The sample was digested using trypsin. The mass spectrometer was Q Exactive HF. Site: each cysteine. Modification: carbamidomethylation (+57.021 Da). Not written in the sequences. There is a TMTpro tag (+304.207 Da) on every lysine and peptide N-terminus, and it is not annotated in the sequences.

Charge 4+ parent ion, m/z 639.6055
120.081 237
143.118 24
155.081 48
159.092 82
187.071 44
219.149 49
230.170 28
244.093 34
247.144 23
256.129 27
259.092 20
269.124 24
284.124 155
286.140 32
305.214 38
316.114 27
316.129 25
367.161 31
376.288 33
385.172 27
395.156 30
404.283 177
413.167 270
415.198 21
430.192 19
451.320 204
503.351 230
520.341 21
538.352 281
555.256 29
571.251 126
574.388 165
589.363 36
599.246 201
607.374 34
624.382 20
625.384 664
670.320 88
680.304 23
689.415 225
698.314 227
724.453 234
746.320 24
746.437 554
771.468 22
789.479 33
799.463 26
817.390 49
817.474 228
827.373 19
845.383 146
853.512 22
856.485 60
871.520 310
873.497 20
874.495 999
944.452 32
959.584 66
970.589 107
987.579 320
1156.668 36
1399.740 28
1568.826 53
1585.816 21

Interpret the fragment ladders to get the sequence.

The 4+ precursor at m/z 639.6055 corresponds to a neutral mass of 2554.393 Da.

In the y series, reading runs from the C-terminus and begins at water plus a proton (19.018):
y1 451.320: +432.302 = K(+304.21)
y2 538.352: +87.032 = S
y3 625.384: +87.032 = S
y4 724.453: +99.069 = V
y5 871.520: +147.067 = F
y6 970.589: +99.069 = V
y7 1156.668: +186.079 = W
y? 1568.826: +412.158 = a gap (residues unknown)
The gap from the last y ion to the whole peptide (MH+) is 986.57, which corresponds to a gap (residues unknown)

b series, read from the N-terminus, beginning at a proton (1.007):
b1 404.283: +403.276 = V with the terminal +304.21
b2 503.351: +99.068 = V
b3 574.388: +71.037 = A
b4 689.415: +115.027 = D
b5 746.437: +57.022 = G
b6 817.474: +71.037 = A
b7 874.495: +57.021 = G
b8 987.579: +113.084 = L/I
b? 1399.740: +412.161 = a gap (residues unknown)
b? 1585.816: +186.076 = W

Sequence with mass gaps: VVADGAGL[412.161]WVFVSSK. Any L could be I.

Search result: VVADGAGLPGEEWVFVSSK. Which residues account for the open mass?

PGEE weighs 412.159, for the gap of 412.161.
Total: 2554.393 Da calculated, 2554.393 Da from the precursor.

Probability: 0.99
Peak labels: 451.320: y1, 538.352: y2, 625.384: y3, 724.453: y4, 871.520: y5, 970.589: y6, 1156.668: y7, 1568.826: y11, 404.283: b1, 503.351: b2, 574.388: b3, 689.415: b4, 746.437: b5, 817.474: b6, 874.495: b7, 987.579: b8, 1399.740: b12, 1585.816: b13, 520.341: y2-H2O, 607.374: y3-H2O, 853.512: y5-H2O, 799.463: b6-H2O, 856.485: b7-H2O, 376.288: a1, 789.479: a6, 959.584: a8, 155.081: int PG, 187.071: int AD, 219.149: int VF-CO, 244.093: int ADG, 247.144: int VF, 259.092: int EE, 284.124: int PGE, 286.140: int VAD, 316.114: int GEE, 316.129: int EW, 413.167: int PGEE, 415.198: int EWV, 599.246: int PGEEW, 698.314: int PGEEWV, 120.081: imm F, 159.092: imm W, 305.214: tag ion